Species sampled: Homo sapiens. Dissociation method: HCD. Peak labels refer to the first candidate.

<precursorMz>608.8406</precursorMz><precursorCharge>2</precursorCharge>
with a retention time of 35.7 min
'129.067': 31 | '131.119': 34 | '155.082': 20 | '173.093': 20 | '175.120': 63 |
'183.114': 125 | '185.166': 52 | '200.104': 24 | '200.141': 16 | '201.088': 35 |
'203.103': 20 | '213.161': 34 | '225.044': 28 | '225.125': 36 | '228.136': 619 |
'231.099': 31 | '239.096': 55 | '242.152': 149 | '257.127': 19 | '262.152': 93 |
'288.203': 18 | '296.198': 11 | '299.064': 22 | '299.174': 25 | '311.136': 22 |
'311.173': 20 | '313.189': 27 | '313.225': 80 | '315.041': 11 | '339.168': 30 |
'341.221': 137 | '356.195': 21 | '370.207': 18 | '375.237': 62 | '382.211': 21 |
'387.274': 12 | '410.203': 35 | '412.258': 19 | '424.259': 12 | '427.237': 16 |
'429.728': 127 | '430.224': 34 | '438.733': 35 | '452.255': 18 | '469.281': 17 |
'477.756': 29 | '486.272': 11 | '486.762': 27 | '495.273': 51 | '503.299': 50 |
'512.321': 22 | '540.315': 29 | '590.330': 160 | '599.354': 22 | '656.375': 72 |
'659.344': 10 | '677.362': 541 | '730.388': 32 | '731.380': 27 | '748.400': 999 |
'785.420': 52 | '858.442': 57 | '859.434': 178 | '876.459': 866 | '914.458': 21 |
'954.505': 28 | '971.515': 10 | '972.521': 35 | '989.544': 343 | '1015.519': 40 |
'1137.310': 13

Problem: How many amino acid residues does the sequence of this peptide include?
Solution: It has 12 residues.

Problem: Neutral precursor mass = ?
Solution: First m/z − 1.00728, then × 2: 1215.667 Da.

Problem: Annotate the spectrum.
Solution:
y(1) +R	175.12
y(2) +S	262.15
y(3) +L	375.24
y(4) +Q	503.30
y(5) +S	590.33
y(6) +S	677.36
y(7) +A	748.40
y(8) +Q	876.46
y(8)++	438.73
y(9) +L	989.54
y(9)++	495.27
b(2) +GA	129.07
b(3) +V	228.14
b(4) +L	341.22
b(5) +Q	469.28
b(6) +A	540.32
y(4)-NH3	486.27
y(7)-H2O	730.39
y(7)-NH3	731.38
y(8)-H2O	858.44
y(8)-NH3	859.43
y(8)-H2O++	429.73
y(8)-NH3++	430.22
y(9)-NH3	972.52
y(9)-NH3++	486.76
b(5)-NH3	452.26
a(3)	200.14
a(4)	313.23
a(6)	512.32
internal VL-CO	185.17
internal QA	200.10
internal VL	213.16
internal LQ	242.15
internal LQA	313.19
internal AVLQ	412.26

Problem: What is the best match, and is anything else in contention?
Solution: GAVLQASSQLSR
Certainty: firm, 99%